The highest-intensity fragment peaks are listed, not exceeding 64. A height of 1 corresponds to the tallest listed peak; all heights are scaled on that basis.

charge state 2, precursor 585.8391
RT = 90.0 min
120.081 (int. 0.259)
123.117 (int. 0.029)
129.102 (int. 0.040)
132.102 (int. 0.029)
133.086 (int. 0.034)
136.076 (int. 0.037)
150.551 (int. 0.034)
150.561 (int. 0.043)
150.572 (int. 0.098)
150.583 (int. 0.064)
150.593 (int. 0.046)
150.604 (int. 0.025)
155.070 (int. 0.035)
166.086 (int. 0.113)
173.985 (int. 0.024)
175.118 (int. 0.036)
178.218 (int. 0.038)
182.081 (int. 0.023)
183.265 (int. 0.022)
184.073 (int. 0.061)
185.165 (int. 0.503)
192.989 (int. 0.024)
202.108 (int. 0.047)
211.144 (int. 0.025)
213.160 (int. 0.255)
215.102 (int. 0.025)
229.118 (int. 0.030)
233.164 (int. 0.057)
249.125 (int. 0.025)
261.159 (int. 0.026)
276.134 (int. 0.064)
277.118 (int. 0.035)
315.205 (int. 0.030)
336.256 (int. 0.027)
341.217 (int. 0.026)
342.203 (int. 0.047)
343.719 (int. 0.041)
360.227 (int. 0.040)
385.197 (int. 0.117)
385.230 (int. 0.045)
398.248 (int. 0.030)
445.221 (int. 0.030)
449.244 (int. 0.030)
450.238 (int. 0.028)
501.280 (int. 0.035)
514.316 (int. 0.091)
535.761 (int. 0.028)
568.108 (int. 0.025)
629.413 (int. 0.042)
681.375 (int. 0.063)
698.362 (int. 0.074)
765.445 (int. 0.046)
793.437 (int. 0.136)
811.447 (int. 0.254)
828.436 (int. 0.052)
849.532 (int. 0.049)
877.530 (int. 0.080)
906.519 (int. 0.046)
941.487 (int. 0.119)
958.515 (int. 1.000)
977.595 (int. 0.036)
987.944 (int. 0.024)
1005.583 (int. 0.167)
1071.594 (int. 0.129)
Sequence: VLFLRTFQF (confident)
PTMs: none
Calculated monoisotopic mass: 1169.6597 Da
Mass error: +3.4 ppm
Share of listed intensity explained: 67%
Bonds covered: 7 of 8
Fragment matches:
120.081 (int. 0.259) Imm-F
123.117 (int. 0.029) unassigned
129.102 (int. 0.040) unassigned
132.102 (int. 0.029) unassigned
133.086 (int. 0.034) unassigned
136.076 (int. 0.037) unassigned
150.551 (int. 0.034) unassigned
150.561 (int. 0.043) unassigned
150.572 (int. 0.098) unassigned
150.583 (int. 0.064) unassigned
150.593 (int. 0.046) unassigned
150.604 (int. 0.025) unassigned
155.070 (int. 0.035) unassigned
166.086 (int. 0.113) y1
173.985 (int. 0.024) unassigned
175.118 (int. 0.036) unassigned
178.218 (int. 0.038) unassigned
182.081 (int. 0.023) unassigned
183.265 (int. 0.022) unassigned
184.073 (int. 0.061) unassigned
185.165 (int. 0.503) a2
192.989 (int. 0.024) unassigned
202.108 (int. 0.047) unassigned
211.144 (int. 0.025) unassigned
213.160 (int. 0.255) b2
215.102 (int. 0.025) unassigned
229.118 (int. 0.030) unassigned
233.164 (int. 0.057) LF-CO internal
249.125 (int. 0.025) TF internal
261.159 (int. 0.026) LF internal
276.134 (int. 0.064) y2-H2O
277.118 (int. 0.035) y2-NH3
315.205 (int. 0.030) unassigned
336.256 (int. 0.027) unassigned
341.217 (int. 0.026) unassigned
342.203 (int. 0.047) unassigned
343.719 (int. 0.041) unassigned
360.227 (int. 0.040) b3
385.197 (int. 0.117) unassigned
385.230 (int. 0.045) unassigned
398.248 (int. 0.030) unassigned
445.221 (int. 0.030) unassigned
449.244 (int. 0.030) unassigned
450.238 (int. 0.028) unassigned
501.280 (int. 0.035) unassigned
514.316 (int. 0.091) unassigned
535.761 (int. 0.028) unassigned
568.108 (int. 0.025) unassigned
629.413 (int. 0.042) b5
681.375 (int. 0.063) unassigned
698.362 (int. 0.074) y5
765.445 (int. 0.046) unassigned
793.437 (int. 0.136) y6-H2O
811.447 (int. 0.254) y6
828.436 (int. 0.052) unassigned
849.532 (int. 0.049) a7
877.530 (int. 0.080) b7
906.519 (int. 0.046) unassigned
941.487 (int. 0.119) y7-NH3
958.515 (int. 1.000) y7
977.595 (int. 0.036) a8
987.944 (int. 0.024) unassigned
1005.583 (int. 0.167) b8
1071.594 (int. 0.129) y8

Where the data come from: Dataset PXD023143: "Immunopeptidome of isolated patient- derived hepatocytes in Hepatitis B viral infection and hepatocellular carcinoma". Taxon: Homo sapiens. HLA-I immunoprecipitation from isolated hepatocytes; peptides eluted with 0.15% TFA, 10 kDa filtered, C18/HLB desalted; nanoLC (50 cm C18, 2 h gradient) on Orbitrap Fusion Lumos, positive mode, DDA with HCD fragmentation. Conditions of this sample: extract: HLA-I bound peptides (immunoprecipitation). Measurement was carried out with no protease digestion. Instrument used: Orbitrap Fusion Lumos. Fragmentation used: HCD.